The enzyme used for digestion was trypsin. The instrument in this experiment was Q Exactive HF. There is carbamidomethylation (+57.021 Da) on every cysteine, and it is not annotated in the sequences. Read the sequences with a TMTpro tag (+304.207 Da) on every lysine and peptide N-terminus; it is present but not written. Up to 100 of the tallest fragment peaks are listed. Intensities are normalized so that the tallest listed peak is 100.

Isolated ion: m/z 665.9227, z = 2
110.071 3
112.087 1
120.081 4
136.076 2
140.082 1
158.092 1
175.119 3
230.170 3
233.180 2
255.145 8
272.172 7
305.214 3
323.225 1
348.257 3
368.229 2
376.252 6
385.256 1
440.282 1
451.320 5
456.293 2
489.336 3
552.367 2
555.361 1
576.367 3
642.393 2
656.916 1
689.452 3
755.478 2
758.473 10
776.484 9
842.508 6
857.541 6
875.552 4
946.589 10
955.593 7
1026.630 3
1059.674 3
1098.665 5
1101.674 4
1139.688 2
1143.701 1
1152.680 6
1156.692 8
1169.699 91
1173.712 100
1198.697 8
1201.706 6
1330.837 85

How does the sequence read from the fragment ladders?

The precursor ion at m/z 665.9227 carries charge 2+, so its neutral mass is 1329.831 Da.

y series from the C-terminal end, starting value H2O + H+ (19.018):
y1 175.119: +156.101 = R
y2 272.172: +97.053 = P
y3 385.256: +113.084 = L/I
y4 456.293: +71.037 = A
y5 555.361: +99.068 = V
y6 642.393: +87.032 = S
y7 755.478: +113.085 = L/I
y8 842.508: +87.030 = S
y9 955.593: +113.085 = L/I
Last y ion to whole peptide (MH+): 375.25 = A with the terminal +304.21

b fragments, read from the N-terminus, starting with one proton (1.007):
b1 376.252: +375.245 = A with the terminal +304.21
b2 489.336: +113.084 = L/I
b3 576.367: +87.031 = S
b4 689.452: +113.085 = L/I
b5 776.484: +87.032 = S
b6 875.552: +99.068 = V
b7 946.589: +71.037 = A
b8 1059.674: +113.085 = L/I
How far from the last b ion to MH+ minus water? 253.15 = a gap (could be P + R, in either order)

The peptide ALSLSVALPR is the match, with a theoretical mass of 1329.830 Da. The steps do not tell L from I, so the letters chosen there are not shown by the ladders.

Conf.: confident, 99%
Assigned peaks: 112.087 R-NH3 immonium; 158.092 y1-NH3+; 175.119 y1+; 255.145 y2-NH3+; 272.172 y2+; 305.214 intact tag; 348.257 a1+; 368.229 y3-NH3+; 376.252 b1+; 385.256 y3+; 456.293 y4+; 489.336 b2+; 555.361 y5+; 576.367 b3+; 642.393 y6+; 656.916 p-H2O++; 689.452 b4+; 755.478 y7+; 758.473 b5-H2O+; 776.484 b5+; 842.508 y8+; 857.541 b6-H2O+; 875.552 b6+; 946.589 b7+; 955.593 y9+; 1059.674 b8+; 1330.837 p+